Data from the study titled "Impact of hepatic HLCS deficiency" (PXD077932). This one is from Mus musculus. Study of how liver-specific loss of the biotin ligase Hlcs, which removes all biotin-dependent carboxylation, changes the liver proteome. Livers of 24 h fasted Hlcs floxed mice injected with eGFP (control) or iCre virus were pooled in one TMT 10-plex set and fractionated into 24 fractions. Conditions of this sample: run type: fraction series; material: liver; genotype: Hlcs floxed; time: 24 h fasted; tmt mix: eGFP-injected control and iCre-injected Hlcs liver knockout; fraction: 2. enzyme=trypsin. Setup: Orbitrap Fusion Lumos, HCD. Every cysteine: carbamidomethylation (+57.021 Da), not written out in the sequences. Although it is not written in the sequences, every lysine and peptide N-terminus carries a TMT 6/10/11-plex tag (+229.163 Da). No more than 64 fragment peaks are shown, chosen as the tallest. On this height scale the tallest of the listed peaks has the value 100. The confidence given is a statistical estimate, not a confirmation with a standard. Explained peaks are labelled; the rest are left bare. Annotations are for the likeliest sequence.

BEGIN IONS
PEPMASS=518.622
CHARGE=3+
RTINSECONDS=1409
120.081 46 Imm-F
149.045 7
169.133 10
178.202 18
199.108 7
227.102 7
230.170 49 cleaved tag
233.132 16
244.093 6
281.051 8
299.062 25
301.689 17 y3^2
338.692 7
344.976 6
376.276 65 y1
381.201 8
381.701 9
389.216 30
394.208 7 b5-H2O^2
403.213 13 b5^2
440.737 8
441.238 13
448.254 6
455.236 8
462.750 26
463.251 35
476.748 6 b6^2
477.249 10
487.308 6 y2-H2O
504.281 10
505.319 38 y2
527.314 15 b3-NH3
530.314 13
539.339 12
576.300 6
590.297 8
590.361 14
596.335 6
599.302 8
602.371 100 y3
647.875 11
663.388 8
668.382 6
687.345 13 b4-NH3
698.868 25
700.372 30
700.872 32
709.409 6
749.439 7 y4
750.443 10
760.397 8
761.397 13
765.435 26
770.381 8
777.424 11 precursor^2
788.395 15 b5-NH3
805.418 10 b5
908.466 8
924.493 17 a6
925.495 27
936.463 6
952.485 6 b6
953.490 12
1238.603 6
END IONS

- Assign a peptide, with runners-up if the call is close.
  RTGCTFPEK
Confidence: 98%